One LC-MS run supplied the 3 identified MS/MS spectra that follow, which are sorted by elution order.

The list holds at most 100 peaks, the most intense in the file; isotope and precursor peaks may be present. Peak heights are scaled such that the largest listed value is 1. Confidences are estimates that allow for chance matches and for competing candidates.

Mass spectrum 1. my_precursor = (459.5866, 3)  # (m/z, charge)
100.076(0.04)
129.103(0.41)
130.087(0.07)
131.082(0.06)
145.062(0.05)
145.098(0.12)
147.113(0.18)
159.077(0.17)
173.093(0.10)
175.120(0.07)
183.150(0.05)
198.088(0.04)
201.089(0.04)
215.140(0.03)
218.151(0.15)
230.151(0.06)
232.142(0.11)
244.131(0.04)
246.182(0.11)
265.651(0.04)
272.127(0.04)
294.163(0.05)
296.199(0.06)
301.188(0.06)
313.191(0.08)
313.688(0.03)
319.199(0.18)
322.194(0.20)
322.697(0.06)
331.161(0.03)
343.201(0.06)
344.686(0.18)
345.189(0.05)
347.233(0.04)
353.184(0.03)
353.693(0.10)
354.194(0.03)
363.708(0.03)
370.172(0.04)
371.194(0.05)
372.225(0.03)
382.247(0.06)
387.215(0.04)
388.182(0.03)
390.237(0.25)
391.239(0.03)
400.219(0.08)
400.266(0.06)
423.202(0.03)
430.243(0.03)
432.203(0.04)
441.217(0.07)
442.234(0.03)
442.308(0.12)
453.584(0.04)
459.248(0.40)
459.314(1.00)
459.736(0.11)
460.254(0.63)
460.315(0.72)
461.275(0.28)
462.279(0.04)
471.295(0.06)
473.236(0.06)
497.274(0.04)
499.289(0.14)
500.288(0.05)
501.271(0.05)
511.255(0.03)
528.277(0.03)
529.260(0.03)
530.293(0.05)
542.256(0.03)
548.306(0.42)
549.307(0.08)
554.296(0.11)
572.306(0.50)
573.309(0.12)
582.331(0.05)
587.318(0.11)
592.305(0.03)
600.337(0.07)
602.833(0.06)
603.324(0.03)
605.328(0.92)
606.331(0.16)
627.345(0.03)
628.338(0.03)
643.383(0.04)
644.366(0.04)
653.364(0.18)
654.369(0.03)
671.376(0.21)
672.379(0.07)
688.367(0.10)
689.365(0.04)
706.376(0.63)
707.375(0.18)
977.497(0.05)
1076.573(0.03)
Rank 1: ATKVN[+0.9840]GVTGSAATAK, 98%
Chemical formula: C57H101N17O22
Monoisotopic mass: 1375.7307 Da
Precursor mass error: +5.3 ppm
Bonds covered: 12 of 14
Peak assignments:
m/z 605.328: y(7)
m/z 706.376: y(8)
m/z 572.306: b(6)
m/z 548.306: y(6)
m/z 129.103: y(1)-H2O
m/z 461.275: y(5)
m/z 390.237: y(4)
m/z 671.376: b(7)
m/z 319.199: y(3)
m/z 344.686: y(8)-H2O²⁺
m/z 707.375: y(8) iso1
m/z 147.113: y(1)
m/z 159.077: int TG
m/z 606.331: y(7) iso1
m/z 218.151: y(2)
m/z 145.098: a(2)
m/z 573.309: b(6) iso1
m/z 587.318: y(7)-H2O
m/z 554.296: b(6)-H2O
m/z 688.367: y(8)-H2O
m/z 173.093: b(2)
m/z 353.693: y(8)²⁺
m/z 400.219: int KVN[+0.9840]G
m/z 549.307: y(6) iso1
m/z 130.087: y(1)-NH3
m/z 672.379: b(7) iso1
m/z 301.188: b(3)
m/z 382.247: b(4)-H2O
m/z 131.082: int TG-CO
m/z 602.833: y(13)²⁺
m/z 230.151: int TK
m/z 343.201: int KVN[+0.9840]
m/z 145.062: int GS
m/z 294.163: y(7)-H2O²⁺
m/z 345.189: y(8)-H2O²⁺ iso1
m/z 977.497: y(11)
m/z 371.194: int VN[+0.9840]GV
m/z 530.293: y(6)-H2O
m/z 265.651: y(6)-H2O²⁺
m/z 244.131: int AAT
m/z 497.274: b(5)-H2O
m/z 453.584: p-H2O³⁺
m/z 689.365: y(8)-H2O iso1
m/z 462.279: y(5) iso1
m/z 272.127: int VN[+0.9840]G
m/z 643.383: a(7)
m/z 372.225: y(4)-H2O
m/z 331.161: int SAAT
m/z 354.194: y(8)²⁺ iso1
m/z 391.239: y(4) iso1
m/z 1076.573: y(12)

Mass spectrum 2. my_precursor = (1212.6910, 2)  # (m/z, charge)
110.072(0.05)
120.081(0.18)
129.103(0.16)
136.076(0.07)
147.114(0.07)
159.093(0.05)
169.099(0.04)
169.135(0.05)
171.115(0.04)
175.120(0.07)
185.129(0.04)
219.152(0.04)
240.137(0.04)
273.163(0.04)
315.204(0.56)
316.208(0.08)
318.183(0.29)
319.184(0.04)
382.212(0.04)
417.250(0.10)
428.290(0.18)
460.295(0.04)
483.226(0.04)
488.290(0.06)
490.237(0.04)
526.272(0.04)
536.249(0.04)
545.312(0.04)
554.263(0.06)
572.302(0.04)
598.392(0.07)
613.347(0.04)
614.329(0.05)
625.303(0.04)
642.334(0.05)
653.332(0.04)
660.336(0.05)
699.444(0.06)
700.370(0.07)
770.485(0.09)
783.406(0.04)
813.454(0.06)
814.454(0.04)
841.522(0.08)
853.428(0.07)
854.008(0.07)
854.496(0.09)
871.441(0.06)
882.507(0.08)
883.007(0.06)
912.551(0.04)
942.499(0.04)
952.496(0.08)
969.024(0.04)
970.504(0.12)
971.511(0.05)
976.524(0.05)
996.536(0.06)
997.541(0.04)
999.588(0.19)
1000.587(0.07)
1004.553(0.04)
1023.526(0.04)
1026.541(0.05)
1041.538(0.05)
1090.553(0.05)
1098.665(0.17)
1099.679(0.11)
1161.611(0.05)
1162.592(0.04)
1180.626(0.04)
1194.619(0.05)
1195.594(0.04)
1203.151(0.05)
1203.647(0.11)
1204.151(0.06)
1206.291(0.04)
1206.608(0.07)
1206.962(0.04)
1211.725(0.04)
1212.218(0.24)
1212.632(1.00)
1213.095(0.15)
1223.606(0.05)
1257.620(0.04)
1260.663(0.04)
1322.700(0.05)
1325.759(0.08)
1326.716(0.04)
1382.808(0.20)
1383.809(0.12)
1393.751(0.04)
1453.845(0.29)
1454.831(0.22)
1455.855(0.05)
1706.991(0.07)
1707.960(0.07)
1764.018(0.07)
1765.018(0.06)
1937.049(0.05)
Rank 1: GLFVAGDGPGVAGNIVSAAATGIIPAK selected as M+1, 90%
Chemical formula: C109H179N29O33
Monoisotopic mass: 2422.3220 Da
Bonds covered: 21 of 26
Peak assignments:
m/z 315.204: y(3)
m/z 1453.845: y(16)
m/z 318.183: b(3)
m/z 1382.808: y(15)
m/z 999.588: y(11)
m/z 428.290: y(4)
m/z 120.081: F immonium
m/z 1098.665: y(12)
m/z 129.103: y(1)-H2O
m/z 1383.809: y(15) iso1
m/z 970.504: b(11)
m/z 1203.647: p-NH3²⁺
m/z 417.250: b(4)
m/z 770.485: y(8)
m/z 841.522: y(9)
m/z 952.496: b(11)-H2O
m/z 316.208: y(3) iso1
m/z 1325.759: y(14)
m/z 882.507: y(20)²⁺
m/z 854.008: y(19)²⁺
m/z 1706.991: y(19)
m/z 1000.587: y(11) iso1
m/z 147.114: y(1)
m/z 1764.018: y(20)
m/z 853.428: b(10)-H2O
m/z 598.392: y(6)
m/z 1765.018: y(20) iso1
m/z 1204.151: p-NH3²⁺ iso1
m/z 699.444: y(7)
m/z 883.007: y(20)²⁺ iso1
m/z 871.441: b(10)
m/z 488.290: b(5)
m/z 1041.538: b(12)
m/z 642.334: b(7)-H2O
m/z 1194.619: b(14)-H2O
m/z 660.336: b(7)
m/z 971.511: b(11) iso1
m/z 1203.151: p-H2O²⁺
m/z 912.551: y(10)
m/z 460.295: a(5)
m/z 169.099: int PA
m/z 382.212: int PGVAG
m/z 1023.526: b(12)-H2O
m/z 319.184: b(3) iso1
m/z 171.115: b(2)
m/z 545.312: b(6)
m/z 1195.594: b(14)-NH3

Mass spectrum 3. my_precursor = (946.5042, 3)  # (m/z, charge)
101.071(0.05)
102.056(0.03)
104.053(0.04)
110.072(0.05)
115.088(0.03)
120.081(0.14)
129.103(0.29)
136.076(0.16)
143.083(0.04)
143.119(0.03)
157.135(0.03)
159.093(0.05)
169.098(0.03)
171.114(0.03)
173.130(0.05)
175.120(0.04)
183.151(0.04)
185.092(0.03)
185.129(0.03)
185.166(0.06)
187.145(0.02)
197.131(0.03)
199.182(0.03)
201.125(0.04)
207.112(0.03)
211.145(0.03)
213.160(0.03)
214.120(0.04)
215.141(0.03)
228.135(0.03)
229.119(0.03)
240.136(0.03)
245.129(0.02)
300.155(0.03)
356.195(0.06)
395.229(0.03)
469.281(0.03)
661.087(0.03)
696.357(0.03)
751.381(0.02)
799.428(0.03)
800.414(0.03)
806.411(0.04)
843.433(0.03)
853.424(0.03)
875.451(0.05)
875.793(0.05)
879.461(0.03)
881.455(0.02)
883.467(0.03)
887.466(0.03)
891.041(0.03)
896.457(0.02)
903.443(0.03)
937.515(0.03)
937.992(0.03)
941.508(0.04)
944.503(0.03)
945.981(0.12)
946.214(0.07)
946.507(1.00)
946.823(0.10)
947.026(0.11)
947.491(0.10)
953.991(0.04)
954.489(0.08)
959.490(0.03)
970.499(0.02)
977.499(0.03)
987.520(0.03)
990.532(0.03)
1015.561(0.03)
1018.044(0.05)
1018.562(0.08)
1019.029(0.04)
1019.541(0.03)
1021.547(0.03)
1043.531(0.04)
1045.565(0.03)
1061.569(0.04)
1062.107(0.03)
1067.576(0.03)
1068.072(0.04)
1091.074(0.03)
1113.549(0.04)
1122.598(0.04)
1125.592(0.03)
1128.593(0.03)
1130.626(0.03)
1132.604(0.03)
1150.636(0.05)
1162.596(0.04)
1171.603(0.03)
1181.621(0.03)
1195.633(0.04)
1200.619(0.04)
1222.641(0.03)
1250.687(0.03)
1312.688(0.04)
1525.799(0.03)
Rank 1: IVFDDLVKGTVAFDVAELDDMVLRR selected as M+1, 90%
Chemical formula: C127H206N32O39S
Monoisotopic mass: 2835.4841 Da
Bonds covered: 7 of 24
Peak assignments:
m/z 120.081: F immonium
m/z 954.489: y(17)²⁺ iso1
m/z 185.166: a(2)
m/z 875.793: y(23)³⁺ iso1
m/z 1018.044: y(18)²⁺
m/z 875.451: y(23)³⁺
m/z 953.991: y(17)²⁺
m/z 175.120: y(1)
m/z 1068.072: y(19)²⁺ iso1
m/z 1312.688: y(23)²⁺
m/z 104.053: M immonium
m/z 1200.619: y(10)-NH3
m/z 1067.576: y(19)²⁺
m/z 1128.593: y(9)-H2O
m/z 213.160: b(2)
m/z 102.056: E immonium
m/z 1181.621: y(21)²⁺
m/z 395.229: y(6)²⁺

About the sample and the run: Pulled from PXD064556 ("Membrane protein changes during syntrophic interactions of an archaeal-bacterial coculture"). Species in the dataset: Nitratidesulfovibrio vulgaris str. Hildenborough and Methanococcus maripaludis S2. Sample conditions: material: whole cells; medium: CCMA medium, anaerobic, 37 °C; time: stationary phase. Digestion of the proteins employed trypsin. Tandem mass spectra were obtained on Orbitrap Exploris 480 by means of HCD fragmentation.